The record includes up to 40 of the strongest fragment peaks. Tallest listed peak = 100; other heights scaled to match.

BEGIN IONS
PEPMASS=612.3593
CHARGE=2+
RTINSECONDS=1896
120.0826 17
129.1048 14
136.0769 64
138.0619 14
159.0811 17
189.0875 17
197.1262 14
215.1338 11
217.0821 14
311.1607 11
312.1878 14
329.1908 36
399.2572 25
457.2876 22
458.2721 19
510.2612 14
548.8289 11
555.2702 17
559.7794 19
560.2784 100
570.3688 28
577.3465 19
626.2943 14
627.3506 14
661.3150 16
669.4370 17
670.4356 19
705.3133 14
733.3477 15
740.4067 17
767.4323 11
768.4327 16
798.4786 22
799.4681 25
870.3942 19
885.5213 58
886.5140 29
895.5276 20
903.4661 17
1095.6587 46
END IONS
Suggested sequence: AGPLSEVLKPGR
Reliability: secure
Modifications: none
Molecular formula: C54H94N16O16
Cleavages seen: 7 of 11
Precursor neutral mass: 1222.704 Da
Matched peaks: 329.1908 = y3, 457.2876 = y4, 570.3688 = y5, 669.4370 = y6, 798.4786 = y7, 885.5213 = y8, 1095.6587 = y10, 555.2702 = b6, 767.4323 = b8, 895.5276 = b9

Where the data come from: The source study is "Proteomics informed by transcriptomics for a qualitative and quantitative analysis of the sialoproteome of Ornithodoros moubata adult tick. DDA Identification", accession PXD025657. The sample material stems from Ornithodoros moubata. The sample: material: saliva; time: adult. Proteins were digested with trypsin. The measurements were made on TripleTOF 6600.